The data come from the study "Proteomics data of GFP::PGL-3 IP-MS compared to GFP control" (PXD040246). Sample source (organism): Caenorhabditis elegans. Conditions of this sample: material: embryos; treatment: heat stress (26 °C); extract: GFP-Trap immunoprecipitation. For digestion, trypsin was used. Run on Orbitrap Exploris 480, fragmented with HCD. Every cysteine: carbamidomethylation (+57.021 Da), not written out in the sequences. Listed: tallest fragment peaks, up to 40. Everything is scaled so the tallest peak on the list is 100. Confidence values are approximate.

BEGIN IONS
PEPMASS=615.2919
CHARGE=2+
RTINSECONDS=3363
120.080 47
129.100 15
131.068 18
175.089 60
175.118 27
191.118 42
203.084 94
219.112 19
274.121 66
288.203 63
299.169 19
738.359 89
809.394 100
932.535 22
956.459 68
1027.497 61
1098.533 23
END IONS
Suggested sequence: MAAFAGFMDLR
Match confidence: near certain, 99%
Close rivals: none
Chemical formula: C55H84N14O14S2 | Calculated mass: 1228.5733 Da | Precursor error: -3.3 ppm | Share of listed intensity explained: 91% | Cleavages seen: 7 of 10 | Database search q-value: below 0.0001 | Protein match: Cohesin subunit scc-3 (scc-3, Q19555) | Position in protein: 708-718 | Taxon: Caenorhabditis elegans | Precursor neutral mass: 1228.569 Da
Assigned peaks: {"y7": 809.394, "b2": 203.084, "y6": 738.359, "y8": 956.459, "b3": 274.121, "y2": 288.203, "y9": 1027.497, "a2": 175.089, "imm(F)": 120.080, "int(AF-CO)": 191.118, "y1": 175.118, "y10": 1098.533, "int(AF)": 219.112}